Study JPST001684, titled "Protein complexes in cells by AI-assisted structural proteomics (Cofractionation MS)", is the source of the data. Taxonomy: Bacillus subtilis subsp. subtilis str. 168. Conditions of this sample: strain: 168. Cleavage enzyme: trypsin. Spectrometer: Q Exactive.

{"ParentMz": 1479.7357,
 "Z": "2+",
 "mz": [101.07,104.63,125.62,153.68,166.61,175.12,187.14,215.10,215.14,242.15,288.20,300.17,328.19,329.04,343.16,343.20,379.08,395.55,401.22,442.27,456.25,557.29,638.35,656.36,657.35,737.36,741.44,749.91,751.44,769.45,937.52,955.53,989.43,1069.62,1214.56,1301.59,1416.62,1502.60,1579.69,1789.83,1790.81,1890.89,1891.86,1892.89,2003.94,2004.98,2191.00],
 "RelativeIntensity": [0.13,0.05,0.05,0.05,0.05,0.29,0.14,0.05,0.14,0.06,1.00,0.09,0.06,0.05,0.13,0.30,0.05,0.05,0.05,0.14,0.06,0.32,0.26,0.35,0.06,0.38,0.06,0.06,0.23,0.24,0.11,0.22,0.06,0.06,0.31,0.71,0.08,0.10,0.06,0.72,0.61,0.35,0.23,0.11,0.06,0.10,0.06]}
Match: TLQVDVLWLTPIYDSPQHDNGYDIR, probability 99%
Modified residues: none
Elemental formula: C134H200N34O42
Cleavages seen: 17 of 24
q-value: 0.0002
From protein: Trehalose-6-phosphate hydrolase (treA, P39795)
Position in protein: 45-69
Organism: Bacillus subtilis
Observed mass: 2957.457 Da
Residues the ladder does not order: T1-L2, P11-I12, P16-Q17, H18-D19, N20-D23
Fragment matches: 175.12 y1 +R, 288.20 y2 +I, 737.36 y6, 989.43 y8 +HD, 1214.56 y10 +PQ, 1301.59 y11 +S, 1416.62 y12 +D, 1579.69 y13 +Y, 1789.83 y15 +PI, 1890.89 y16 +T, 2003.94 y17 +L, 215.14 b2 +TL, 343.20 b3 +Q, 442.27 b4 +V, 557.29 b5 +D, 656.36 b6 +V, 769.45 b7 +L, 955.53 b8 +W, 638.35 b6-18, 751.44 b7-18, 937.52 b8-18, 187.14 a2, 215.10 VD internal, 242.15 LQ internal, 300.17 LW internal, 328.19 DVL internal, 456.25 LQVD internal, 101.07 Imm-Q